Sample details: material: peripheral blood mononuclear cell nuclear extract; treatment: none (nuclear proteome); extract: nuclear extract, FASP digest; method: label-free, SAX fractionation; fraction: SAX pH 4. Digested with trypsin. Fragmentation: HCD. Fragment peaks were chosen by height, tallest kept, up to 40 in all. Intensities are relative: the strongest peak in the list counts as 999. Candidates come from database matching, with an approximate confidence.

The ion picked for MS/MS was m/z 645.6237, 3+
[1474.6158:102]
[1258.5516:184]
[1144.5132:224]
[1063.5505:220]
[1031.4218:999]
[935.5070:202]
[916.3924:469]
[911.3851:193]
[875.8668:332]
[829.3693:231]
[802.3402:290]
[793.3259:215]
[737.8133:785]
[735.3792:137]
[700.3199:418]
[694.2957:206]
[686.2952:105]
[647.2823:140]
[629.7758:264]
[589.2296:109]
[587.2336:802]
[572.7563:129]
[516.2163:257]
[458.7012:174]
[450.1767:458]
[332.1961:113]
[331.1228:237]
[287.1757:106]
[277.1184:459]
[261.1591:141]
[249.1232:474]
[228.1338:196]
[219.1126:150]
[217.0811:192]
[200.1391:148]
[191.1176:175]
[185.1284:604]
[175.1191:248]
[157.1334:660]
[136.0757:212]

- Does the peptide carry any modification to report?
  Yes, as follows: deamidation on N9 and carbamidomethylation on C14.

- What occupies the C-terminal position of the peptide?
  Arginine [R].

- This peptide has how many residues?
  16 amino acid residues.

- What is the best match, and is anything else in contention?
  1. LAFESENIN[Deamidated]SEIHC[Carbamidomethyl]DR	99%

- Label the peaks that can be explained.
  157.1334 -> a2, 175.1191 -> y1, 185.1284 -> b2, 191.1176 -> AF-CO internal, 200.1391 -> NI-CO internal, 217.0811 -> y3-NH3++, 219.1126 -> AF internal, 228.1338 -> NI internal, 249.1232 -> FE-CO internal, 277.1184 -> FE internal, 331.1228 -> SEN internal, 332.1961 -> b3, 450.1767 -> y3, 458.7012 -> y7++, 516.2163 -> y8++, 572.7563 -> y9++, 587.2336 -> y4, 629.7758 -> y10++, 694.2957 -> y11++, 700.3199 -> y5, 737.8133 -> y12++, 793.3259 -> y13-H2O++, 802.3402 -> y13++, 829.3693 -> y6, 875.8668 -> y14++, 911.3851 -> y15++, 916.3924 -> y7, 1031.4218 -> y8, 1144.5132 -> y9, 1258.5516 -> y10, 1474.6158 -> y12